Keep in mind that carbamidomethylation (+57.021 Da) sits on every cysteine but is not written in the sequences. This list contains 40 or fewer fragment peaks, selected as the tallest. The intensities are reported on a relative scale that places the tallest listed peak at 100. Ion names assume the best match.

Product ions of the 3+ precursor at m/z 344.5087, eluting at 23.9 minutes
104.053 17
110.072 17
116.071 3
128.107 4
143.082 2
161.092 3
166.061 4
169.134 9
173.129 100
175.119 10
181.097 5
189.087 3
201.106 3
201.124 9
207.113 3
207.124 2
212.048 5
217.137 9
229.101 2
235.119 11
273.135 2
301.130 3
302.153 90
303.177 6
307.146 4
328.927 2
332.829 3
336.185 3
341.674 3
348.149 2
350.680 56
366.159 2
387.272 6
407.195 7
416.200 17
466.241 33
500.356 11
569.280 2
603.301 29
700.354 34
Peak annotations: imm M = 104.053, imm H = 110.072, a2 = 173.129, y1 = 175.119, MP-CO internal = 201.106, b2 = 201.124, PH-CO internal = 207.124, MP internal = 229.101, PH internal = 235.119, HY-CO internal = 273.135, HY internal = 301.130, y4²⁺ = 302.153, y2 = 303.177, y5²⁺ = 350.680, MPH internal = 366.159, y6²⁺ = 416.200, y3 = 466.241, y4 = 603.301, y5 = 700.354
Putative peptide: SLMPHYQR (secure, 99%)
Modifications: none
Molecular formula: C45H70N14O12S
Theoretical neutral mass: 1030.5018 Da
Error: +2.4 ppm
Bonds covered: 6 of 7
From protein: Zinc finger protein 462 (ZNF462, Q96JM2)
Organism: Homo sapiens
Residues whose order the peaks leave open: S1-L2

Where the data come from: Organism of origin: Homo sapiens. Conditions of this sample: strain: U2OS; material: cells; method: Q Exactive HF; fraction: F4. Enzyme: trypsin. Fragmentation = HCD.